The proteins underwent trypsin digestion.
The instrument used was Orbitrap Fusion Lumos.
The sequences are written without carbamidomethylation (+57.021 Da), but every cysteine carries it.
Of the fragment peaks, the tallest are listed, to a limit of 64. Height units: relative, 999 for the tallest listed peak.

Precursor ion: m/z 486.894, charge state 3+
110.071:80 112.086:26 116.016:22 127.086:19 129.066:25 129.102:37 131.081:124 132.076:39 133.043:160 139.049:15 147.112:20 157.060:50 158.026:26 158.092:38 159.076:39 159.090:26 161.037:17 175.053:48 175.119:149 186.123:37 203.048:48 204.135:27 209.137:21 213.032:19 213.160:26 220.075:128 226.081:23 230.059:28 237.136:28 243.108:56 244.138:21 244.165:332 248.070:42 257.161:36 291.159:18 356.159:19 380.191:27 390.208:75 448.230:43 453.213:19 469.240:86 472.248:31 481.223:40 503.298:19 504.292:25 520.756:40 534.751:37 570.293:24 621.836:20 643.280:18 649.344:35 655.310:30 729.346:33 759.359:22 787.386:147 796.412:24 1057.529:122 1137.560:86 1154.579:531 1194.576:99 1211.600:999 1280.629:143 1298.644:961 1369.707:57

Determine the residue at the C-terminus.
Arginine [R].

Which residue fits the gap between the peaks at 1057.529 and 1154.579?
The observed gap, 97.050, agrees with the residue mass of proline (P), 97.053.

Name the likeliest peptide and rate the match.
- CSGPNRPQNSWR - almost certain

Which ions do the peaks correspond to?
* 1211.600 = y_10
* 1298.644 = y_11
* 1154.579 = y_9
* 133.043 = a_1
* 175.119 = y_1
* 787.386 = y_6
* 1280.629 = y_11-H2O
* 220.075 = a_2
* 1057.529 = y_8
* 1194.576 = y_10-NH3
* 1137.560 = y_9-NH3
* 243.108 = int. QN
* 448.230 = y_3
* 248.070 = b_2
* 481.223 = precursor-NH3+++
* 520.756 = y_8-NH3++
* 158.092 = y_1-NH3
* 472.248 = y_7++
* 230.059 = b_2-H2O
* 159.090 = immonium W
* 112.086 = immonium R-NH3
* 356.159 = int. SGPN

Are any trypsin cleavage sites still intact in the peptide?
No, none.

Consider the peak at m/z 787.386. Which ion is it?
m/z 787.386 represents y_6, namely the last 6 residues (PQNSWR), charge 1+.